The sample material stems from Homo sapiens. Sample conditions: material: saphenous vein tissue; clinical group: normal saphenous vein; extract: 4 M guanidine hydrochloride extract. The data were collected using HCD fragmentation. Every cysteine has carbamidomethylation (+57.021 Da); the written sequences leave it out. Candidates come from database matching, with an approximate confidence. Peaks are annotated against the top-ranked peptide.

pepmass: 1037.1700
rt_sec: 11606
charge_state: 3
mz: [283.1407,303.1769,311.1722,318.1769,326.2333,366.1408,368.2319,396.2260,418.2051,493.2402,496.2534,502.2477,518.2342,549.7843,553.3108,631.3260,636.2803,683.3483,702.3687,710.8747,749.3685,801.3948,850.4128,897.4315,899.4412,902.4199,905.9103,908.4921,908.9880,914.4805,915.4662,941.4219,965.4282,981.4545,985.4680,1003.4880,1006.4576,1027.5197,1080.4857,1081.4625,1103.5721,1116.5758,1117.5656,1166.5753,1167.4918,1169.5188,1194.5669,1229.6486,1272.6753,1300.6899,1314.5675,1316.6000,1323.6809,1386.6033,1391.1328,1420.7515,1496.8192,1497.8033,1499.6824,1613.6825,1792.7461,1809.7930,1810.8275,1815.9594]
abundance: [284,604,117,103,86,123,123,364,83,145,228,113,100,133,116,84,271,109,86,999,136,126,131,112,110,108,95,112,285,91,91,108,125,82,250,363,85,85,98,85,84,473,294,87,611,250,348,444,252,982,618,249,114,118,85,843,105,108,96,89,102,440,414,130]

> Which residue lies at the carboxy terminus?
R = arginine.

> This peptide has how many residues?
It contains 28 residues.

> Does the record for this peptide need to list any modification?
None to report.

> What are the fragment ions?
303.18 y(2) +QR | 418.21 y(3) +D | 636.28 y(5) +SM | 749.37 y(6) +L | 850.41 y(7) +T | 965.43 y(8) +D | 1167.49 y(10) +SD | 1314.57 y(11) +F | 1613.68 y(14) +NNA | 1809.79 y(16) +PV | 553.31 b(5) | 902.42 b(8) +GEY | 1003.49 b(9) +T | 502.25 b(9)++ | 1116.58 b(10) +L | 1229.65 b(11) +L | 1300.69 b(12) +A | 1496.82 b(14) +PV | 1792.75 y(16)-NH3 | 985.47 b(9)-H2O | 493.24 b(9)-H2O++ | 549.78 b(10)-H2O++ | 311.17 internal PVN | 496.25 internal PVNNA

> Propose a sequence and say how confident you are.
ALRPDGEYTLLAPVNNAFSDDTLSMDQR, 99%

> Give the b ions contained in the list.
b5, b8, b9, b10, b11, b12 and b14.

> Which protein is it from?
Periostin (POSTN, Q15063), residues 396 to 423.

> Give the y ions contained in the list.
y2, y3, y5, y6, y7, y8, y10, y11, y14 and y16.

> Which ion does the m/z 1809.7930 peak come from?
The ion y(16) accounts for m/z 1809.7930: the last 16 residues (PVNNAFSDDTLSMDQR), charge 1+.